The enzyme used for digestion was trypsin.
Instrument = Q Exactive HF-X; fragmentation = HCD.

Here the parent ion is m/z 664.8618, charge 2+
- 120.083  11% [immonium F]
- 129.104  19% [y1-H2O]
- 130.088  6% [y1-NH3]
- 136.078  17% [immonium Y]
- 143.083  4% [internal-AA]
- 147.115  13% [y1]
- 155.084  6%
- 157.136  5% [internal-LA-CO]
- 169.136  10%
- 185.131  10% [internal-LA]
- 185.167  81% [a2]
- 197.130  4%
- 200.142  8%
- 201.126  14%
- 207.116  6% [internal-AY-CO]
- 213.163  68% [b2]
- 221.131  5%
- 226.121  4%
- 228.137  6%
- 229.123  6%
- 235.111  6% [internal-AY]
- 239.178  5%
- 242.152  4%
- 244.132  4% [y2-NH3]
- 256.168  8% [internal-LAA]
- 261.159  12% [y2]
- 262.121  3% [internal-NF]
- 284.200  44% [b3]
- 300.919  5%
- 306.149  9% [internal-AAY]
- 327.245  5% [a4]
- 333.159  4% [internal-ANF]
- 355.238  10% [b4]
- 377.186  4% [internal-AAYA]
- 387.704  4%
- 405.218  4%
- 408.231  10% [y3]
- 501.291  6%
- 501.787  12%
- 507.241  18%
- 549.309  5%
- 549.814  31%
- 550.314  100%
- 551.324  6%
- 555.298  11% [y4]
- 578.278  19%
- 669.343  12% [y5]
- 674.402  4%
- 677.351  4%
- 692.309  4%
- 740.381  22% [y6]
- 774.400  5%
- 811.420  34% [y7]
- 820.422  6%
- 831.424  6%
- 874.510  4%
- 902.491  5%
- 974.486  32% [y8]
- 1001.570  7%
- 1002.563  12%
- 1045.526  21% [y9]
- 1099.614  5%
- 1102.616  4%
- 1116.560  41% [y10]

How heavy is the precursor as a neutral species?
The expression (m/z − 1.00728) × 2 evaluates to 1327.709 Da.

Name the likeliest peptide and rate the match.
VLAAYAANFFNK
Assignment confidence: secure

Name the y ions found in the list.
y1, y2, y3, y4, y5, y6, y7, y8, y9 and y10.

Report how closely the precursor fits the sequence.
The calculated m/z equals 664.8535; accordingly, the error equals +12.5 ppm.

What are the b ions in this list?
b2, b3 and b4.